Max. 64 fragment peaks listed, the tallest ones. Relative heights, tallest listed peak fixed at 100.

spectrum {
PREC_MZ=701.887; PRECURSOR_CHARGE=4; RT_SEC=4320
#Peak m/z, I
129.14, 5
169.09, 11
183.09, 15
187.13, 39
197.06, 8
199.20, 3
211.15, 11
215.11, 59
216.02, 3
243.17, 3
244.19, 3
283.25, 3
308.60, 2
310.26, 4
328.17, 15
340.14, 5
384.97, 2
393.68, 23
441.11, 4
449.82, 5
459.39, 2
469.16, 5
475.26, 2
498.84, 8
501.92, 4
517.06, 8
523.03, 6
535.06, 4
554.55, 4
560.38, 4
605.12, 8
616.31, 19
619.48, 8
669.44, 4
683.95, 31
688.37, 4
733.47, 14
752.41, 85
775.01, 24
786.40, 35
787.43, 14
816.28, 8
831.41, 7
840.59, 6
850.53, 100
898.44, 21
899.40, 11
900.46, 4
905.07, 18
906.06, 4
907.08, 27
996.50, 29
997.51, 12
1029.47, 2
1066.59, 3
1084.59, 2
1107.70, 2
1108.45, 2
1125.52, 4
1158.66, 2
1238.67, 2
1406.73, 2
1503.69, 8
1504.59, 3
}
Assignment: YRSQHIIPLEEVTLEPLPETLQAK, probability 99%
Calculated monoisotopic mass: 2803.5120 Da
Explained intensity: 36%
Cleavages seen: 11 of 23
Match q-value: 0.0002
From protein: Pleckstrin homology domain-containing family F member 1 (Plekhf1, Q3TB82)
Species: Mus musculus
Measured neutral mass: 2803.519 Da
Order not shown by the fragments: Y1-Q4, H5-I7, P8-E10, P16-L17, P18-E19, L21-K24
Peaks accounted for:
* 786.40 = y7+
* 683.95 = b11++
* 996.50 = y9+
* 775.01 = b13-H2O++
* 393.68 = y7++ or b6++
* 898.44 = b7+
* 905.07 = b15++
* 328.17 = y3-H2O+
* 733.47 = b12++
* 787.43 = y7+ 13C
* 997.51 = y9+ 13C
* 517.06 = b4-H2O+ or b13-H2O+++
* 619.48 = b10++
* 831.41 = b14-H2O++
* 449.82 = b7++
* 129.14 = y1-H2O+
* 560.38 = y5+
* 1125.52 = y10+
* 535.06 = b4+
* 1107.70 = y10-H2O+
* 1238.67 = y11+
* 459.39 = y4+

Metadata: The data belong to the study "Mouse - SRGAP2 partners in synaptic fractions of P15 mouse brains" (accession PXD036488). Organism(s): Mus musculus. Sample conditions: strain: Swiss; material: brain synaptic membrane fraction; time: postnatal day 15; extract: co-immunoprecipitation, on-bead tryptic digest. Enzyme: trypsin. The spectra come from Orbitrap Fusion, and fragmentation was by HCD. Expect fragment mass errors of up to 0.5 m/z.